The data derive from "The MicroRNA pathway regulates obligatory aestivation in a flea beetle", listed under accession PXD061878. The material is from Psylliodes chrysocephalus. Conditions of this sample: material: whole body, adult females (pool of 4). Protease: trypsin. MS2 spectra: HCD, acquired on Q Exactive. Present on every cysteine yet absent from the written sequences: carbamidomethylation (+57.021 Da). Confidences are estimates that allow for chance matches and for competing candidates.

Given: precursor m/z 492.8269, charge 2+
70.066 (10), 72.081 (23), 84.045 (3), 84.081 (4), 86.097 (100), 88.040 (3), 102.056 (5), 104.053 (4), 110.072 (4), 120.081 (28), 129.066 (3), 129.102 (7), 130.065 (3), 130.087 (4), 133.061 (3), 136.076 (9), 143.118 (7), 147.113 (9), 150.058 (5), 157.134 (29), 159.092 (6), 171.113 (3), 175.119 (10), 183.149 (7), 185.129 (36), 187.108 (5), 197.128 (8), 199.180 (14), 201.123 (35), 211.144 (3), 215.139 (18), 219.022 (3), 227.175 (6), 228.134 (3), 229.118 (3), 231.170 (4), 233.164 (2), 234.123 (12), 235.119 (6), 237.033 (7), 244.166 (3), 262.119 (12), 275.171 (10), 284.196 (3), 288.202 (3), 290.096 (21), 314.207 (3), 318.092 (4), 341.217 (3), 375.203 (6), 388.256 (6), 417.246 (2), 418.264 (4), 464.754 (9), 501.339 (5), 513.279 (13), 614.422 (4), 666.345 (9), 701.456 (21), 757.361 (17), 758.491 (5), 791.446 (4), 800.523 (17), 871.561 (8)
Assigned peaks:
y1: 147.113
y3: 275.171
y4: 388.256
y5: 501.339
y6: 614.422
y7: 701.456
y8: 800.523
y9: 871.561
b2: 185.129
b3: 284.196
y1-H2O: 129.102
y1-NH3: 130.087
y2-NH3: 201.123
a2: 157.134
int GA: 129.066
int AV-CO: 143.118
int AV: 171.113
int VS: 187.108
int LL-CO: 199.180
int LL: 227.175
int SLL: 314.207
Imm-V: 72.081
Imm-K-NH3: 84.081
Imm-L/I: 86.097
Call: LAVSLLIGAK 0.99
Precursor error: +1.3 ppm
Explained intensity: 56%
Cleavages seen: 8 of 9
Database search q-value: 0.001
Protein match: Iron-sulfur clusters transporter ABCB7, mitochondrial (PSYICH_LOCUS5968, A0A9P0GD16)
Taxon: Psylliodes chrysocephalus
Measured neutral mass: 983.639 Da